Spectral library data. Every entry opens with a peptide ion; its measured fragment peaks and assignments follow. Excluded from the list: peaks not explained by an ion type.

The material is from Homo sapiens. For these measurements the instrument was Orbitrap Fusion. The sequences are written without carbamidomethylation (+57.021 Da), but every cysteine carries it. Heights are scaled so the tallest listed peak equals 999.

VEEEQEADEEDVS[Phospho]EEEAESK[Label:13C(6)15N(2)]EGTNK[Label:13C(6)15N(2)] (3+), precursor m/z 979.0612
(137.1147 102) y1-H2O
(155.1250 92) y1
(201.1206 902) a2
(229.1150 999) b2
(231.0952 92) int(EE-CO)
(240.0950 173) int(EQ-H2O)
(241.0789 504) int(EE-H2O)
(245.0759 113) int(DE)
(258.1049 234) int(EQ)
(259.0890 380) int(EE)
(269.1664 198) y2
(358.1557 327) b3
(369.1350 350) int(EEQ-H2O)
(370.1235 107) int(EEE-H2O)
(387.1451 243) int(EEQ)
(388.1344 127) int(EEE)
(427.2329 323) y4
(487.1948 186) b4
(490.2451 105) y9^2
(516.1854 100) int(EEEQ)
(556.2751 244) y5
(615.2548 112) b5
(692.3787 152) y6
(718.3157 206) y13-H3PO4^2
(718.8267 106) y13-H3PO4^2 isotope
(744.2865 107) b6
(767.8444 192) y14-H3PO4^2
(779.4081 430) y7
(825.3644 208) y15-H3PO4^2
(889.8726 164) y16-H3PO4^2
(908.4485 282) y8
(954.4144 106) y17-H3PO4^2
(954.9040 182) y17-H3PO4^2 isotope
(1011.9147 275) y18-H3PO4^2
(1047.4294 457) y19-H3PO4^2
(1108.5208 190) y10
(1111.9463 216) y20-H3PO4^2
(1152.4429 110) y20-NH3^2
(1237.5709 87) y11
(1305.0219 103) y23-H3PO4^2
(1534.6796 108) y14-H3PO4
Posterior probability: 0.99

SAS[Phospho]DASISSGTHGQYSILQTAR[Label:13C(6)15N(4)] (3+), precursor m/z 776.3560
(131.0798 240) a2
(159.0743 176) b2
(185.1251 83) y1
(228.0948 135) b3-H3PO4
(242.1477 68) int(LQ)
(343.1205 367) b4-H3PO4
(354.0651 58) int(AS[Phospho]D)
(357.2072 98) y3
(414.1563 344) b5-H3PO4
(441.0948 59) b4
(485.2639 208) y4
(501.1856 120) b6-H3PO4
(598.3447 254) y5
(642.3299 314) y11^2
(692.8469 70) y12^2
(711.4287 120) y6
(721.3642 112) y13^2
(743.6829 59) precursor-H3PO4^3
(764.8783 289) y14^2
(798.4562 284) y7
(799.8831 96) y15-NH3^2
(808.3929 999) y15^2
(855.9392 58) y16-H2O^2
(864.9315 459) y16^2
(899.4386 126) y17-H2O^2
(908.4464 810) y17^2
(934.9616 69) y18-H2O^2
(943.9669 246) y18^2
(961.5129 334) y8
(1001.4758 107) y19^2
(1035.9885 197) y20-H3PO4^2
(1089.5610 94) y9
(1129.5602 55) y10-NH3
(1146.5879 518) y10
(1283.6593 111) y11
(1615.7592 65) y15
Posterior probability: 0.95

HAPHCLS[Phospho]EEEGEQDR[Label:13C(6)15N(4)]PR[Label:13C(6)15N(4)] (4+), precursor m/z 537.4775
(133.0430 119) Imm-C(cam)
(181.1085 160) a2
(185.1273 43) y1
(207.1242 86) int(PH-CO)
(209.1034 333) b2
(222.1114 160) b4^2
(224.6485 175) y3^2
(235.1192 149) int(PH)
(282.1802 96) y2
(302.1271 327) b5^2
(346.1916 73) y5^2
(358.6693 53) b6^2
(393.1800 115) b7-H3PO4^2
(415.2207 44) a4
(439.2240 169) y7^2
(443.2160 240) b4
(448.2901 129) y3
(457.7014 51) b8-H3PO4^2
(494.7393 33) y8-H2O^2
(503.7457 146) y8^2
(512.9844 999) precursor-H3PO4^4
(513.2347 693) precursor-H3PO4^4 isotope
(522.2231 42) b9-H3PO4^2
(559.2612 50) y9-H2O^2
(568.2669 166) y9^2
(603.2475 45) b5
(623.7830 67) y10-H2O^2
(632.7880 114) y10^2
(667.2993 490) y11-H3PO4^2
(716.3075 33) precursor^3
(723.8415 388) y12-H3PO4^2
(803.8561 361) y13-H3PO4^2
(872.3860 49) y14-H3PO4^2
Posterior probability: 0.99